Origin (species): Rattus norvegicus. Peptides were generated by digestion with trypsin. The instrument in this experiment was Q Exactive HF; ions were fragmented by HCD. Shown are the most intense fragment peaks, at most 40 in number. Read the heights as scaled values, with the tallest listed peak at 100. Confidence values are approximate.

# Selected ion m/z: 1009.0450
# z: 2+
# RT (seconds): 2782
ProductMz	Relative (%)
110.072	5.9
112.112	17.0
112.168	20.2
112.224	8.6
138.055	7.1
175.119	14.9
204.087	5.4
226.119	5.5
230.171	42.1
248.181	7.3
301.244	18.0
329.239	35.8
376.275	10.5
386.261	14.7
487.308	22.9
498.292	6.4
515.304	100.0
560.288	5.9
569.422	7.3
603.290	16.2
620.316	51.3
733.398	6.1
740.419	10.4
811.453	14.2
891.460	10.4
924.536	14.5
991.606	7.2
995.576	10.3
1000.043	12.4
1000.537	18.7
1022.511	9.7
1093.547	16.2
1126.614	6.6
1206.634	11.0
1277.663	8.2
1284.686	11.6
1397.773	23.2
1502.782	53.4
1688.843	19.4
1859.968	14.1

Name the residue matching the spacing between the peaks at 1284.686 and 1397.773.
A residue mass of 113.084, that of leucine or isoleucine (L/I), matches the observed gap of 113.087.

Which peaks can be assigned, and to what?
175.119: y1 | 620.316: y6 | 733.398: y7 | 1022.511: y10 | 1093.547: y11 | 1206.634: y12 | 1277.663: y13 | 1502.782: y15 | 1688.843: y17 | 329.239: b1 | 386.261: b2 | 515.304: b3 | 740.419: b5 | 811.453: b6 | 924.536: b7 | 995.576: b8 | 1126.614: b9 | 1284.686: b11 | 1397.773: b12 | 603.290: y6-NH3 | 301.244: a1 | 487.308: a3 | 1000.043: p-H2O++ | 1000.537: p-NH3++ | 226.119: internal-PQ | 230.171: intact tag

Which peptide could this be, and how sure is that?
[TMT6plex]-VGEPQALAMSAIPGAGYR, 0.99

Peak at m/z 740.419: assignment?
m/z 740.419 = b5; the first 5 residues (VGEPQ), charge 1+.